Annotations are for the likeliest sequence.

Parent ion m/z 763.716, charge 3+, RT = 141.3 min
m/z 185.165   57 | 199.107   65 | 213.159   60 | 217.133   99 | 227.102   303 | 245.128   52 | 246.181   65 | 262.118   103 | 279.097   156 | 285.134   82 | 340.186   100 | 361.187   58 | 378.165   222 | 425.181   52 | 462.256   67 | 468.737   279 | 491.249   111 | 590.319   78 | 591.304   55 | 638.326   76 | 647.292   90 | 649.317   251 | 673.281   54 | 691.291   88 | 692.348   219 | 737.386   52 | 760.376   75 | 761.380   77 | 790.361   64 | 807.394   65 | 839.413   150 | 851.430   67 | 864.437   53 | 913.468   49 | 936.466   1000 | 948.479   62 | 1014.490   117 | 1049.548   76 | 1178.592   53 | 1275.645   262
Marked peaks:
y(2) +VK	246.181
y(4) +SE	462.256
y(6) +TE	692.348
y(7) +F	839.413
y(8) +P	936.466
y(8) 2+	468.737
y(9) +I	1049.548
y(10) +E	1178.592
y(11) +P	1275.645
y(11) 2+	638.326
b(2) +YD	279.097
b(3) +V	378.165
b(4) +I	491.249
b(5) +V	590.319
b(6) +F	737.386
b(7) +N	851.430
b(8) +Y	1014.490
internal VI-CO	185.165
internal PE-CO	199.107
internal VI	213.159
internal PF-CO	217.133
internal PE	227.102
internal PF	245.128
internal FN	262.118
internal PEI	340.186
internal VFN	361.187
internal FNY	425.181
internal PFTESE	691.291
Candidate: YDVIVFNYPEIPFTESEVK
Est. probability: 99%
Competing matches: none found
Calculated monoisotopic mass: 2288.1253 Da
Species: Aquifex aeolicus
Observed mass: 2288.126 Da
Order taken from the database: Y1-D2, T14-E15, S16-E17, V18-K19

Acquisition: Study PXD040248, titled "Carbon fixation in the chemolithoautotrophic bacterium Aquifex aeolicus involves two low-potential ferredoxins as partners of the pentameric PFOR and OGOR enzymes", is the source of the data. organism=Aquifex aeolicus. Experimental condition: strain: VF5; material: cells; medium: SME mineral medium with thiosulfate under H2/CO2; time: late exponential phase; extract: total protein extract (5% SDS), S-Trap digestion. Digest: trypsin. Instrument and fragmentation method: Q Exactive, HCD.